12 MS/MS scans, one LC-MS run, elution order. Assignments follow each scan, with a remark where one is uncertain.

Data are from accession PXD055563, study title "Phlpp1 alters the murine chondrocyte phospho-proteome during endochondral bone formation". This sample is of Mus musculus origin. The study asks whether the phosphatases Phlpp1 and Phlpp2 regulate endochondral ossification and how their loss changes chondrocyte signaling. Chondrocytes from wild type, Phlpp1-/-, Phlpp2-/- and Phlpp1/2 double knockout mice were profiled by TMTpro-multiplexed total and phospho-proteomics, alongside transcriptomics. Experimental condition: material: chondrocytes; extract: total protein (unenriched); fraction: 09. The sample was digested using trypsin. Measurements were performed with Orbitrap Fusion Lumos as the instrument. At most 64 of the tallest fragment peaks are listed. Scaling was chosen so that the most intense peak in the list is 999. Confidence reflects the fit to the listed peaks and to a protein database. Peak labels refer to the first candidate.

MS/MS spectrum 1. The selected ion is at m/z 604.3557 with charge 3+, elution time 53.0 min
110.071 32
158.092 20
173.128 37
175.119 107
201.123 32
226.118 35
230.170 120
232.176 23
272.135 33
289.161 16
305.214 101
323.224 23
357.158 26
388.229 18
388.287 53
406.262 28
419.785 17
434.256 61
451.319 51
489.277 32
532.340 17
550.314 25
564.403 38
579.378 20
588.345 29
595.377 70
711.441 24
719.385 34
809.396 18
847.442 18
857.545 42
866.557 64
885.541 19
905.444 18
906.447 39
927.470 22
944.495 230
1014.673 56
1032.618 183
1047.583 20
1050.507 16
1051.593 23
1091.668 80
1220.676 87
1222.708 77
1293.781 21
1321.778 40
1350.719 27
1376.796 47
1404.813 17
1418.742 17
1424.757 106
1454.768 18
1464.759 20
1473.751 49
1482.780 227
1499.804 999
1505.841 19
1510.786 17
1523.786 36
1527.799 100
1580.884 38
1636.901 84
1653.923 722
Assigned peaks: 175.119 [y1], 289.161 [y2], 388.229 [y3], 489.277 [y4], 588.345 [y5], 719.385 [y6], 847.442 [y7], 944.495 [y8], 1376.796 [y9], 434.256 [b1], 866.557 [b2], 1091.668 [b4], 1222.708 [b5], 1321.778 [b6], 158.092 [y1-NH3], 272.135 [y2-NH3], 927.470 [y8-NH3], 1404.813 [b7-H2O], 406.262 [a1], 1293.781 [a6], 357.158 [int. PQM], 305.214 [intact tag]
Sequence: (tmtpro)-EK(tmtpro)PQMVTVNR isolated at M+1
P(correct): 99%
Molecular formula: C66[13C]14H138N18[15N]4O22S
Explained intensity: 24%
Organism: Mus musculus

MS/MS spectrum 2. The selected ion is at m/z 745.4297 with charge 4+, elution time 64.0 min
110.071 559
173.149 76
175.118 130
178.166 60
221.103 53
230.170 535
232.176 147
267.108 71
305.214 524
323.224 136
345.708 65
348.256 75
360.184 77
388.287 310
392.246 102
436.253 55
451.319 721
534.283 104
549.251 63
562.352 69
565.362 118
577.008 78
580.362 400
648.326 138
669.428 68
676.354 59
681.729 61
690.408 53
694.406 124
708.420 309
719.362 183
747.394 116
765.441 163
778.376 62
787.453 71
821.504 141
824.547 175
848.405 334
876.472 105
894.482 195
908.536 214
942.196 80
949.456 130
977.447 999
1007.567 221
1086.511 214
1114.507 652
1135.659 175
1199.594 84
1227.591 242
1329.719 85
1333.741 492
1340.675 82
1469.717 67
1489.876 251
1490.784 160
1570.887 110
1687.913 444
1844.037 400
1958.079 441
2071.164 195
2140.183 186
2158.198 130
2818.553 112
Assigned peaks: 451.319 [y1], 580.362 [y2], 708.420 [y3], 821.504 [y4], 908.536 [y5], 1135.659 [y7], 392.246 [b1], 824.547 [b2], 577.008 [b7(3+)], 1844.037 [b8], 1958.079 [b9], 2071.164 [b10], 2158.198 [b11], 562.352 [y2-H2O], 690.408 [y3-H2O], 345.708 [y3-H2O(2+)], 2140.183 [b11-H2O], 305.214 [intact tag]
Sequence: (tmtpro)-SK(tmtpro)PMK(tmtpro)EDN(deam)NLSLQEK(tmtpro)
P(correct): 75%
Competing matches: (tmtpro)-SK(tmtpro)PMK(tmtpro)EDNN(deam)LSLQEK(tmtpro) [20%]
Organism: Mus musculus

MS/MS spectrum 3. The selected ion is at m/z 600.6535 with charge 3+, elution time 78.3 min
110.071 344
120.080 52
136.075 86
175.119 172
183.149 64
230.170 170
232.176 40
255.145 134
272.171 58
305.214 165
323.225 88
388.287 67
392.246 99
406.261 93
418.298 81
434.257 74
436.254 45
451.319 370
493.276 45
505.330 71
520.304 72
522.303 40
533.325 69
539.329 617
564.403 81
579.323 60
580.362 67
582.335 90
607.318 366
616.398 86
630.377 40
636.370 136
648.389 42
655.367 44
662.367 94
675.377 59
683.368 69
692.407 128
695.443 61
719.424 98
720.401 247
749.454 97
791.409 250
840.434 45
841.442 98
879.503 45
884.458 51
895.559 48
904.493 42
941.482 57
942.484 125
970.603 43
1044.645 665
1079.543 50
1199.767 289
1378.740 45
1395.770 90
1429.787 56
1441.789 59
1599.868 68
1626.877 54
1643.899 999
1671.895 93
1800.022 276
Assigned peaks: 175.119 [y1], 272.171 [y2], 539.329 [y5], 840.434 [y7], 941.482 [y8], 436.254 [b1], 493.276 [b2], 607.318 [b3], 720.401 [b4], 255.145 [y2-NH3], 522.303 [y5-NH3], 579.323 [a3], 692.407 [a4], 110.071 [H immonium], 305.214 [intact tag], 841.442 [y7 M+1], 942.484 [y8 M+1]
Sequence: (tmtpro)-MGNLHTWDGPLPR isolated at M+2
P(correct): 99%
Molecular formula: C74[13C]7H125N21[15N]2O21S
Explained intensity: 32%
Organism: Mus musculus

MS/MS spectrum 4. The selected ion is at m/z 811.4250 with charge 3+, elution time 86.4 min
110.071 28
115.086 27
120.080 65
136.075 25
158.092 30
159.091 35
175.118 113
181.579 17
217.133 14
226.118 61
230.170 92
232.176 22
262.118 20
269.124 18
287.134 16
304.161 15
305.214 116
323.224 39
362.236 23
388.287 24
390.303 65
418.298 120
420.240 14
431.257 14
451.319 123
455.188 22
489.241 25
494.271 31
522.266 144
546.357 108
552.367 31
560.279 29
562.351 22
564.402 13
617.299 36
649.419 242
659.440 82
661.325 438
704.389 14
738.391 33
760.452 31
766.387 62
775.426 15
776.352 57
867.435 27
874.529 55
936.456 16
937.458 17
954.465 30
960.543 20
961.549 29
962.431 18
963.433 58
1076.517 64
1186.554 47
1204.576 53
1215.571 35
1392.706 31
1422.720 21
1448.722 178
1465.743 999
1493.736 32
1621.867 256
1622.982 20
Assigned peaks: 451.319 [y1], 552.367 [y2], 649.419 [y3], 874.529 [y5], 362.236 [b1], 522.266 [b2], 766.387 [b4], 867.435 [b5], 954.465 [b6], 1215.571 [b8], 760.452 [y4-NH3], 936.456 [b6-H2O], 494.271 [a2], 738.391 [a4], 120.080 [F immonium], 305.214 [intact tag], 937.458 [b6-H2O M+1]
Sequence: (tmtpro)-GC(cam)PFTSFNVQDPQPTK(tmtpro) isolated at M+1
P(correct): 99%
Molecular formula: C96[13C]14H169N23[15N]4O32S
Explained intensity: 24%
Organism: Mus musculus

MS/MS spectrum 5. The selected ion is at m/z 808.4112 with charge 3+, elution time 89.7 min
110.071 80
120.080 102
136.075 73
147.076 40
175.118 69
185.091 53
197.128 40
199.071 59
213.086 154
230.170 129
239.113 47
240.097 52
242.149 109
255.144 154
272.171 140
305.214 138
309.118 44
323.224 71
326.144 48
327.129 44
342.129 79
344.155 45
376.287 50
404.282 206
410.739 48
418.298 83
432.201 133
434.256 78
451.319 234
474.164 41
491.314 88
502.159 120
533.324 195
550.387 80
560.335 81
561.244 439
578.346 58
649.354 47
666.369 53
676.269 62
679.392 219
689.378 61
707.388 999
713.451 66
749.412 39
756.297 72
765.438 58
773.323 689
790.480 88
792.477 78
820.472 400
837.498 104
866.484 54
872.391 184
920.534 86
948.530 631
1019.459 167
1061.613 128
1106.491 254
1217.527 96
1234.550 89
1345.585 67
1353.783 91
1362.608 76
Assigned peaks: 175.118 [y1], 272.171 [y2], 432.201 [y3], 561.244 [y4], 676.269 [y5], 773.323 [y6], 872.391 [y7], 1019.459 [y8], 1106.491 [y9], 1234.550 [y10], 1362.608 [y11], 404.282 [b1], 491.314 [b2], 578.346 [b3], 707.388 [b4], 820.472 [b5], 948.530 [b6], 1061.613 [b7], 255.144 [y2-NH3], 756.297 [y6-NH3], 1217.527 [y10-NH3], 1345.585 [y11-NH3], 560.335 [b3-H2O], 689.378 [b4-H2O], 376.287 [a1], 679.392 [a4], 792.477 [a5], 920.534 [a6], 185.091 [int. PD-CO], 197.128 [int. VP], 213.086 [int. PD], 242.149 [int. LQ], 326.144 [int. QQS-H2O], 342.129 [int. PDE], 344.155 [int. QQS], 502.159 [int. PDEC(cam)], 120.080 [F immonium], 305.214 [intact tag]
Sequence: (tmtpro)-VSSELQIQQSFVPDEC(cam)PR
P(correct): 99%
Molecular formula: C98[13C]7H168N26[15N]2O35S
Error: -0.2 ppm
Explained intensity: 77%
Organism: Mus musculus

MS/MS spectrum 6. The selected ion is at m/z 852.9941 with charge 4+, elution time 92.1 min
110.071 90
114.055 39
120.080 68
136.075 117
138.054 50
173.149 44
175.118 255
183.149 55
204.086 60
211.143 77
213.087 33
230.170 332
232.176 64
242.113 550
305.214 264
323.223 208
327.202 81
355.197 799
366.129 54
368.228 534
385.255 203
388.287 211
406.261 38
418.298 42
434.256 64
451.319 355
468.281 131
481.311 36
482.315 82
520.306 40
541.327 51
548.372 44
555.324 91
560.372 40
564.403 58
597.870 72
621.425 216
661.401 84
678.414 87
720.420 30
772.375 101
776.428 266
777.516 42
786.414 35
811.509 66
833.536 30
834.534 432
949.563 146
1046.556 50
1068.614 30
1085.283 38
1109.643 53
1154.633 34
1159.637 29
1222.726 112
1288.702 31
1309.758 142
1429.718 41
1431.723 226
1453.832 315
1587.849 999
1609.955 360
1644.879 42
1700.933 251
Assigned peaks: 451.319 [y1], 564.403 [y2], 621.425 [y3], 777.516 [y5], 834.534 [y6], 949.563 [y7], 1609.955 [y10], 434.256 [b1], 1109.643 [b4], 555.324 [b4(2+)], 1222.726 [b5], 1309.758 [b6], 1587.849 [b8], 1700.933 [b9], 406.261 [a1], 327.202 [int. GVGI], 366.129 [int. SYD], 661.401 [int. PMK(tmtpro)], 776.428 [int. PMK(tmtpro)N(deam)], 136.075 [Y immonium], 305.214 [intact tag]
Sequence: (tmtpro)-EK(tmtpro)ENLSYDLVPMK(tmtpro)N(deam)GGVGIK(tmtpro)
P(correct): 90%
Molecular formula: C128[13C]28H258N28[15N]8O44S
Error: -0.2 ppm
Explained intensity: 44%
Organism: Mus musculus

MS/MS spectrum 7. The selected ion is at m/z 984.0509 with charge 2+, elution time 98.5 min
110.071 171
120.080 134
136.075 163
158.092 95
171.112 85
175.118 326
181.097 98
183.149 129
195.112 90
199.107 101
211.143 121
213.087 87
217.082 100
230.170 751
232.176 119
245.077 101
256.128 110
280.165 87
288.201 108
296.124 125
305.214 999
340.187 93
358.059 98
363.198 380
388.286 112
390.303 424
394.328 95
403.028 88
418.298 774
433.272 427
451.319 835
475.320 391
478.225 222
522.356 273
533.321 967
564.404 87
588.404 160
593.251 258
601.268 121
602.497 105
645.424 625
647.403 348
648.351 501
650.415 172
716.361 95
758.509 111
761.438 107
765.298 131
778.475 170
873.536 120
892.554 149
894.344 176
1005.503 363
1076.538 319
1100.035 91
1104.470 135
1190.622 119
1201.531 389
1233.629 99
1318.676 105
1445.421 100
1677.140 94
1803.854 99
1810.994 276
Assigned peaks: 451.319 [y1], 522.356 [y2], 650.415 [y3], 778.475 [y4], 418.298 [b1], 533.321 [b2], 648.351 [b3], 761.438 [b4], 1005.503 [b6], 1076.538 [b7], 390.303 [a1], 305.214 [intact tag]
Sequence: (tmtpro)-LN(deam)DLEDALQQAK(tmtpro)
P(correct): 99%
Molecular formula: C73[13C]14H145N17[15N]4O29
Error: +0.2 ppm
Explained intensity: 40%
Organism: Homo sapiens

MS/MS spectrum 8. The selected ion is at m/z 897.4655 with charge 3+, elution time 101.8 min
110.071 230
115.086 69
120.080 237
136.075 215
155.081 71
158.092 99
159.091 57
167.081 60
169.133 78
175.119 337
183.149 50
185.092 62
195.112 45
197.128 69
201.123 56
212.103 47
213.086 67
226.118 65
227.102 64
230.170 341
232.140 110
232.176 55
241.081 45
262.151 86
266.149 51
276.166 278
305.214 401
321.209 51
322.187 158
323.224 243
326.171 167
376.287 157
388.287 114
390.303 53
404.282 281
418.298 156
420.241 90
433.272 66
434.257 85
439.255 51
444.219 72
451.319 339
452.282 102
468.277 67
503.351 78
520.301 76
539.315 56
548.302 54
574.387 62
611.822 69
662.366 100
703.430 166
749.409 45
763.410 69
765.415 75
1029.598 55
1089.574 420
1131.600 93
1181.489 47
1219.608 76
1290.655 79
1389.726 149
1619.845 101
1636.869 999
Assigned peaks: 175.119 [y1], 262.151 [y2], 452.282 [b1], 539.315 [b2], 158.092 [y1-NH3], 1636.869 [b14-H2O], 266.149 [int. PPA], 120.080 [F immonium], 305.214 [intact tag]
Sequence: (tmtpro)-FSPLQPPAPSGSPSATPLEFDSR isolated at M+1
P(correct): 55%
Competing matches: (tmtpro)-LAM(ox)ERQVSRC(cam)GENLMAVLHR [10%]

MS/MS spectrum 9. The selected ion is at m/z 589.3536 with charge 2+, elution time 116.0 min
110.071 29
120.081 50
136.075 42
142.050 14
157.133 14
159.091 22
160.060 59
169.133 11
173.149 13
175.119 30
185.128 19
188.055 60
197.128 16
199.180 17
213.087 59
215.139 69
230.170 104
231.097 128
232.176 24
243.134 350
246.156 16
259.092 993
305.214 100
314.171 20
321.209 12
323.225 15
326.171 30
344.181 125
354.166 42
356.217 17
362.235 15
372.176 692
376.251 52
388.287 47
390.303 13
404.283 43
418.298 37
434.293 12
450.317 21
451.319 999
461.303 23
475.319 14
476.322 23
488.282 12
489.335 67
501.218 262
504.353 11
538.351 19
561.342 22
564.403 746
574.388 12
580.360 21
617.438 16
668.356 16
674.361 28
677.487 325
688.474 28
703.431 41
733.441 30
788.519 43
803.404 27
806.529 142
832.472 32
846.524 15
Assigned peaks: 451.319 [y1], 564.403 [y2], 677.487 [y3], 806.529 [y4], 259.092 [b2], 372.176 [b3], 501.218 [b4], 434.293 [y1-NH3], 788.519 [y4-H2O], 354.166 [b3-H2O], 231.097 [a2], 344.181 [a3], 215.139 [int. EL-CO], 243.134 [int. EL], 356.217 [int. LEL], 305.214 [intact tag]
Sequence: EELELLK(tmtpro)
P(correct): 95%
Molecular formula: C47[13C]7H93N9[15N]2O17
Error: +0.0 ppm
Explained intensity: 79%
Organism: Mus musculus

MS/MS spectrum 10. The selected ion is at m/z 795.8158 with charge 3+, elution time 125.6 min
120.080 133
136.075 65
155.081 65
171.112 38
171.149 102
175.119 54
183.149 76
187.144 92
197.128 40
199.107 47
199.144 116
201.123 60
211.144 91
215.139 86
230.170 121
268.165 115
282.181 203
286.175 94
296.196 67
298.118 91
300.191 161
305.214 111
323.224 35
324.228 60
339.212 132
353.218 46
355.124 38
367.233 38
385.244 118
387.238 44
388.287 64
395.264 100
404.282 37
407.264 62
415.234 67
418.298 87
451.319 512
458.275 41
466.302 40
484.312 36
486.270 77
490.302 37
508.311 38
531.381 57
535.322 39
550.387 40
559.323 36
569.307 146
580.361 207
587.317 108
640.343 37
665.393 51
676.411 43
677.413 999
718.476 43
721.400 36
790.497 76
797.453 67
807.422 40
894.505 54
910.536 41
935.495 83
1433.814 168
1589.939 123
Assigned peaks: 451.319 [y1], 580.361 [y2], 677.413 [y3], 339.212 [y3(2+)], 790.497 [y4], 199.144 [b2], 300.191 [b3], 484.312 [b5], 387.238 [y4-NH3(2+)], 282.181 [b3-H2O], 395.264 [b4-H2O], 466.302 [b5-H2O], 171.149 [a2], 155.081 [int. PG], 171.112 [int. GL], 183.149 [int. PL-CO], 187.144 [int. TI-CO], 197.128 [int. TI-H2O], 199.107 [int. TP], 201.123 [int. VT], 211.144 [int. PL], 215.139 [int. TI], 268.165 [int. PGL], 286.175 [int. TIA], 324.228 [int. PLL], 385.244 [int. VTIA], 415.234 [int. PGLF], 486.270 [int. PGLFA], 587.317 [int. PGLFAT], 120.080 [F immonium], 305.214 [intact tag]
Sequence: VVTIAPGLFATPLLTTLPEK(tmtpro)
P(correct): 90%
Molecular formula: C107[13C]7H190N22[15N]2O30
Error: +0.0 ppm
Explained intensity: 68%
Organism: Mus musculus

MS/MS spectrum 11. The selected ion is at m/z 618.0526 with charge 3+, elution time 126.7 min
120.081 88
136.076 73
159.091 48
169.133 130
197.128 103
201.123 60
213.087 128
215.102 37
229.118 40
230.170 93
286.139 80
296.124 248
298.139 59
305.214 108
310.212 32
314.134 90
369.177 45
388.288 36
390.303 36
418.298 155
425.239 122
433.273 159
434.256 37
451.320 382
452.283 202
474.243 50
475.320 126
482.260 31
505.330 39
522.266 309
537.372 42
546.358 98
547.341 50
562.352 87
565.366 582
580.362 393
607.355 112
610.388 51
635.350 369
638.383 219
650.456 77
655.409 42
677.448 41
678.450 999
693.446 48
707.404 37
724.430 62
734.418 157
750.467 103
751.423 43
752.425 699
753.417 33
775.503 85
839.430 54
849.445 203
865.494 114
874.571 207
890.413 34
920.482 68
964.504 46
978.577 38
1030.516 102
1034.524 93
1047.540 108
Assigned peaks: 451.320 [y1], 580.362 [y2], 693.446 [y3], 750.467 [y4], 865.494 [y5], 978.577 [y6], 452.283 [b1], 565.366 [b2], 678.450 [b3], 775.503 [b4], 874.571 [b5], 562.352 [y2-H2O], 537.372 [a2], 650.456 [a3], 286.139 [int. LN(deam)G], 310.212 [int. IPV], 425.239 [int. PVLN(deam)], 482.260 [int. PVLN(deam)G], 120.081 [F immonium], 305.214 [intact tag]
Sequence: (tmtpro)-FLIPVLN(deam)GLEK(tmtpro)
P(correct): 99%
Molecular formula: C76[13C]14H148N14[15N]4O22
Error: -0.4 ppm
Explained intensity: 44%
Organism: Mus musculus

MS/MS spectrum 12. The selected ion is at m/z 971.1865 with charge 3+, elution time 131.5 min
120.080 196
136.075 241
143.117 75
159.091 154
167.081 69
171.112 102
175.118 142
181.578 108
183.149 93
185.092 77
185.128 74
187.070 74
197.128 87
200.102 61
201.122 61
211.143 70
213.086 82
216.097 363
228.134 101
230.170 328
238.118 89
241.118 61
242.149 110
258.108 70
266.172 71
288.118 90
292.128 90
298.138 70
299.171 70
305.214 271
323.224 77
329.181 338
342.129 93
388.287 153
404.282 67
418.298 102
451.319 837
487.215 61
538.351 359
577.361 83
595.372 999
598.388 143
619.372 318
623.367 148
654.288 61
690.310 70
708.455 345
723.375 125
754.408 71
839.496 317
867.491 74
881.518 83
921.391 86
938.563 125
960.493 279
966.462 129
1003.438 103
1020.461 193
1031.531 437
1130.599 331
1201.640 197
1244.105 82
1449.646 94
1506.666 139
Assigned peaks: 451.319 [y1], 538.351 [y2], 595.372 [y3], 708.455 [y4], 839.496 [y5], 938.563 [y6], 216.097 [b2], 329.181 [b3], 921.391 [b8], 1020.461 [b9], 1449.646 [b14], 1506.666 [b15], 577.361 [y3-H2O], 1201.640 [y22-H2O(2+)], 1003.438 [b9-NH3], 143.117 [int. AV-CO], 171.112 [int. AV], 185.128 [int. LA], 187.070 [int. DA], 200.102 [int. AAG], 201.122 [int. VT], 228.134 [int. NL], 242.149 [int. AGL], 258.108 [int. GEA], 288.118 [int. TGE], 292.128 [int. YQ], 136.075 [Y immonium], 305.214 [intact tag]
Sequence: TNLYQDDAVTGEAAGLALGLVMLGSK(tmtpro)
P(correct): 90%
Molecular formula: C121[13C]7H212N30[15N]2O42S
Error: +1.5 ppm
Explained intensity: 56%
Organism: Mus musculus